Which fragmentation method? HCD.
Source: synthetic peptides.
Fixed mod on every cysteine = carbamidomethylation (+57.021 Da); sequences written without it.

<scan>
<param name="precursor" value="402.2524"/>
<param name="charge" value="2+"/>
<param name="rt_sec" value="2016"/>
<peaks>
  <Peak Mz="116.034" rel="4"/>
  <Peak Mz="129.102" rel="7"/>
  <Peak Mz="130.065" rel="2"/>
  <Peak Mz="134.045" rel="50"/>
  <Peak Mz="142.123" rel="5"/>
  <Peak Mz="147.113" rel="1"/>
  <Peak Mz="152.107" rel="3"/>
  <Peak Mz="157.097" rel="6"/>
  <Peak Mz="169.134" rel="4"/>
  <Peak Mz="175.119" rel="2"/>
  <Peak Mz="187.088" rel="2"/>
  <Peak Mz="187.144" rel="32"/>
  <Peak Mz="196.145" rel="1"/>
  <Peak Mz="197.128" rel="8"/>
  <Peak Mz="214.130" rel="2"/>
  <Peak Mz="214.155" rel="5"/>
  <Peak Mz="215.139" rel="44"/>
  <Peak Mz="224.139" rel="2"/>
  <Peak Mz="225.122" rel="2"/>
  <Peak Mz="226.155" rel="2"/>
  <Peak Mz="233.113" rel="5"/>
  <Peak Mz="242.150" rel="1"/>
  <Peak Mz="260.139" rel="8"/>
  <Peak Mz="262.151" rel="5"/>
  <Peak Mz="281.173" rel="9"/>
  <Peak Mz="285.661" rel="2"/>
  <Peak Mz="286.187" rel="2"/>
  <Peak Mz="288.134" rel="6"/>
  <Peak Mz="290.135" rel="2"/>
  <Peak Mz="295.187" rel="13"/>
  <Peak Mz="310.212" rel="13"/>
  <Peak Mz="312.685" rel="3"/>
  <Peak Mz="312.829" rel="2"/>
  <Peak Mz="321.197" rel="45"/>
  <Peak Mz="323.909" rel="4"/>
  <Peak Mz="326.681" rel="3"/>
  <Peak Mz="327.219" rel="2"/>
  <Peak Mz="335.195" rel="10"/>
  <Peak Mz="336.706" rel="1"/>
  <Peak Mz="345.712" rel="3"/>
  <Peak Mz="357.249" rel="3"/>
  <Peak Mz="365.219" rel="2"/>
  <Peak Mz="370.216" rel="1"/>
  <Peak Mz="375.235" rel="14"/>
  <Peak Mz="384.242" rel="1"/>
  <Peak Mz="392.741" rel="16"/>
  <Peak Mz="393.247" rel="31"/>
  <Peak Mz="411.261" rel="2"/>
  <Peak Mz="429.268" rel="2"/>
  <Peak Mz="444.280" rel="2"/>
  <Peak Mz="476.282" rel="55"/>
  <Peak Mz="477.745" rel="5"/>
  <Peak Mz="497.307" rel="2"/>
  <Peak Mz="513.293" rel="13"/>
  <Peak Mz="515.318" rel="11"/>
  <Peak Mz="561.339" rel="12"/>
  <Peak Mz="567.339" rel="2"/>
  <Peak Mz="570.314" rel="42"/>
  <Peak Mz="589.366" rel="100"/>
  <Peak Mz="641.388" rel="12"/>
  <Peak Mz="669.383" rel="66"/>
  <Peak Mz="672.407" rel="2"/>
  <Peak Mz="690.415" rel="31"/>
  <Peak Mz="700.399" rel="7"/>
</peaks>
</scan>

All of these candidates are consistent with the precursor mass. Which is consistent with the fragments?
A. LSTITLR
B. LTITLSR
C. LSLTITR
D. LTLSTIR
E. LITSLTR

B - LTITLSR. The b and y ion matches total 3 for A, 10 for B, 3 for C, 7 for D and 4 for E.

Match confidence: 0.99
Fragment ions: 589.366 [y5+], 476.282 [y4+], 215.139 [b2+], 187.144 [a2+], 690.415 [y6+], 393.247 [precursor-H2O++], 375.235 [y3+], 310.212 [b3-H2O+], 295.187 [y5++], 197.128 [b2-H2O+], 262.151 [y2+], 345.712 [y6++], 429.268 [b4+], 672.407 [y6-H2O+], 411.261 [b4-H2O+], 175.119 [y1+], 336.706 [y6-H2O++]